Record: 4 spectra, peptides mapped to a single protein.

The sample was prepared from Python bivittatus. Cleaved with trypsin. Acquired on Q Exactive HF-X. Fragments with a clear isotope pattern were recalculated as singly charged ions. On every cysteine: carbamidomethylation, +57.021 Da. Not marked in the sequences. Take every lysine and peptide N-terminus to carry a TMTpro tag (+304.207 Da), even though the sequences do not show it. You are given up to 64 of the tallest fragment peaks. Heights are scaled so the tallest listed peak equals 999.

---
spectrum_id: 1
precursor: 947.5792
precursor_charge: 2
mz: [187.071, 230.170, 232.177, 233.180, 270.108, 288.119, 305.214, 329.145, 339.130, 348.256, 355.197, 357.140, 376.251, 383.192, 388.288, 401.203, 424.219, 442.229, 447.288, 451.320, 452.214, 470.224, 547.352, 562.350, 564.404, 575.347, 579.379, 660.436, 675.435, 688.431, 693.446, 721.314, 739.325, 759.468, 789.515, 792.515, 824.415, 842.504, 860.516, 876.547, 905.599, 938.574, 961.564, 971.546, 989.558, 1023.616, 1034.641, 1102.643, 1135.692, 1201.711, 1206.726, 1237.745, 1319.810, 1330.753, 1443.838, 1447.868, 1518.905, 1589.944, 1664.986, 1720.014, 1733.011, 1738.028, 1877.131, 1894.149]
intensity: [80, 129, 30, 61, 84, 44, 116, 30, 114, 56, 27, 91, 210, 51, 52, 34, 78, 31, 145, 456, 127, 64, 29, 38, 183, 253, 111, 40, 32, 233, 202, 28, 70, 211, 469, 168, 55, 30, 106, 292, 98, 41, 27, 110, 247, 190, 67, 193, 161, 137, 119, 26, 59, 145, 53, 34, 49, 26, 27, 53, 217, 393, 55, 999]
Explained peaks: 1894.149 precursor | 451.320 y1 | 575.347 b3 | 989.558 b7 | 688.431 b4 | 759.468 b5 | 376.251 b1 | 693.446 y3 | 1102.643 b8 | 564.404 y2 | 792.515 y4 | 1135.692 y7 | 447.288 b2 | 1330.753 b10 | 1201.711 b9 | 1206.726 y8 | 305.214 whole tag | 971.546 b7-H2O | 860.516 b6 | 905.599 y5 | 1034.641 y6 | 1319.810 y9 | 348.256 a1 | 1443.838 b11 | 1518.905 y11 | 938.574 precursor-H2O^2 | 660.436 a4 | 1447.868 y10 | 675.435 y3-H2O | 842.504 b6-H2O | 547.352 a3 | 961.564 a7
Candidate: AAQLATEIVELK (very high)

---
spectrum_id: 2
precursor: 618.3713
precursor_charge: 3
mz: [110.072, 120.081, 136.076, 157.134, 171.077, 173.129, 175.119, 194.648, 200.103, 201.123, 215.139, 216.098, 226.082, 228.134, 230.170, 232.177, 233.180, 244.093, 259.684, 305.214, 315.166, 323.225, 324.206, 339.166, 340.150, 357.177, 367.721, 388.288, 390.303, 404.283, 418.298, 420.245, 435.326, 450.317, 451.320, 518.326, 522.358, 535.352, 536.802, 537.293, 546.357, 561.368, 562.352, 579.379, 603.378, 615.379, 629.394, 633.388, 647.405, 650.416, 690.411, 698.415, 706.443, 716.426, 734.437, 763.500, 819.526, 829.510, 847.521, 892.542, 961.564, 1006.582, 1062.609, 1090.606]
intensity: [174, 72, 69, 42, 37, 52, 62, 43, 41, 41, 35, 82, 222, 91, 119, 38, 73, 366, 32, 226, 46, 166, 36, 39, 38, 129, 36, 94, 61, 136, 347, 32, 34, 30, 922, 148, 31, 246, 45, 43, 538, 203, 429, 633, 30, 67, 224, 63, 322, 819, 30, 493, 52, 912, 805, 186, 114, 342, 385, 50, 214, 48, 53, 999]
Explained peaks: 1090.606 b7 | 451.320 y1 | 716.426 b4-H2O | 650.416 y3 | 734.437 b4 | 579.379 y2 | 546.357 b2 | 562.352 y2-NH3 | 847.521 b5 | 244.093 int NE | 418.298 b1 | 829.510 b5-H2O | 647.405 b3 | 305.214 whole tag | 629.394 b3-H2O | 226.082 int NE-H2O | 961.564 b6 | 561.368 y2-H2O | 763.500 y4 | 357.177 int INE | 819.526 a5 | 228.134 int IN | 216.098 int NE-CO | 633.388 y3-NH3 | 390.303 a1 | 1062.609 a7 | 706.443 a4 | 173.129 int SI-CO | 892.542 y5 | 1006.582 y6 | 315.166 int SIN | 200.103 int AQ | 201.123 int SI | 339.166 int INE-H2O
Candidate: LQTSINELAQK (very high)

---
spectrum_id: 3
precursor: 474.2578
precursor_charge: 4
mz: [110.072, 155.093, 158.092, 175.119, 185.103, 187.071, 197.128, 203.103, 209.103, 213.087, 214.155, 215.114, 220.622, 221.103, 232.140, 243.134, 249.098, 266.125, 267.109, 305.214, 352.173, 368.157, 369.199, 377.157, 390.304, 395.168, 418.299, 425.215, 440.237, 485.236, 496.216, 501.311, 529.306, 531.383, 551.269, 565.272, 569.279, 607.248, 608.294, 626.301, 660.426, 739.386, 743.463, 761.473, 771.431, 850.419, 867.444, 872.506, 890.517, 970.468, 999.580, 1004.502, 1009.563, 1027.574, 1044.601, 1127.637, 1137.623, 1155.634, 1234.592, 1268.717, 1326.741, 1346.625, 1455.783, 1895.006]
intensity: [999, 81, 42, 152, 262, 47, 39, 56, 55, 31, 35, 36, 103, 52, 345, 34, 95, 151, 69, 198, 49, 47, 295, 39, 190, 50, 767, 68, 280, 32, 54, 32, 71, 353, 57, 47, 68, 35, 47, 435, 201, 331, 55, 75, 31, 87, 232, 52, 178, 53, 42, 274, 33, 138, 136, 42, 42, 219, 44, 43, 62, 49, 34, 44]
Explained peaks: 110.072 immonium H | 418.299 b1 | 626.301 y6 | 531.383 b2 | 232.140 y2 | 739.386 y7 | 369.199 y3 | 440.237 y4 | 1004.502 y9 | 185.103 y3^2 | 867.444 y8 | 1155.634 b7 | 660.426 b3 | 305.214 whole tag | 390.304 a1 | 890.517 b5 | 175.119 y1 | 266.125 int HQ | 1027.574 b6 | 220.622 y4^2 | 249.098 int EH-H2O | 850.419 y8-NH3 | 761.473 b4 | 267.109 int EH | 569.279 y5 | 551.269 y5-H2O | 743.463 b4-H2O | 209.103 int AH | 496.216 int TEHQ | 872.506 b5-H2O | 395.168 int EHQ | 352.173 y3-NH3 | 368.157 int TEH | 608.294 y6-H2O | 187.071 int GE | 1234.592 y11 | 1268.717 b8 | 158.092 y1-NH3 | 1137.623 b7-H2O | 999.580 a6 | 1127.637 a7 | 377.157 int EHQ-H2O | 215.114 y2-NH3 | 243.134 int LE | 1009.563 b6-H2O
Candidate: LLETEHQLGEAHGR (very high)

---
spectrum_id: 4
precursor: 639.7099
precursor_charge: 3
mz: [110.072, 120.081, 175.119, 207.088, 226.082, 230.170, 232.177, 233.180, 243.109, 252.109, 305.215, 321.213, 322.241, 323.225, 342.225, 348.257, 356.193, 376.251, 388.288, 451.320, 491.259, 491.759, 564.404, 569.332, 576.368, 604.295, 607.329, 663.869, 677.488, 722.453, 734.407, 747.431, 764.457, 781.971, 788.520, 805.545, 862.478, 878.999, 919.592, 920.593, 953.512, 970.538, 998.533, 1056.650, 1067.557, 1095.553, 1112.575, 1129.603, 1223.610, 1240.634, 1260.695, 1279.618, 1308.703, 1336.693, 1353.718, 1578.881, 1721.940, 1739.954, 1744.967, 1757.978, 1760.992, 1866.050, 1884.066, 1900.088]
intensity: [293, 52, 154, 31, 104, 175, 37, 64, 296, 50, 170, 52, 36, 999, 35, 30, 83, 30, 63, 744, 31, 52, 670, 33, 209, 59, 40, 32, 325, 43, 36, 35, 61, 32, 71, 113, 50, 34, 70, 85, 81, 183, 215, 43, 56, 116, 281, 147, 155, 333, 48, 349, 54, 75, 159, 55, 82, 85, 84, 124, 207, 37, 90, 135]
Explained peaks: 451.320 y1 | 564.404 y2 | 1240.634 b8 | 677.488 y3 | 243.109 int NQ | 110.072 immonium H | 1112.575 b7 | 998.533 b6 | 970.538 a6 | 305.215 whole tag | 1353.718 b9 | 1223.610 b8-NH3 | 1095.553 b7-NH3 | 805.545 y4 | 356.193 int NQL | 1336.693 b9-NH3 | 788.520 y4-NH3 | 919.592 y5 | 252.109 int NH | 1056.650 y6 | 747.431 b4 | 491.259 b6-NH3^2
Candidate: NQISNHNQLIK (very high)

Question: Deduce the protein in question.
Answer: Early endosome antigen 1 (EEA1, A0A9F5MV58).

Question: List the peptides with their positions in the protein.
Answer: AAQLATEIVELK (228-239), LQTSINELAQK (356-366), LLETEHQLGEAHGR (486-499), NQISNHNQLIK (1131-1141).

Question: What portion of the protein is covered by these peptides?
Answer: Together they cover 48 out of 1474 residues (3%).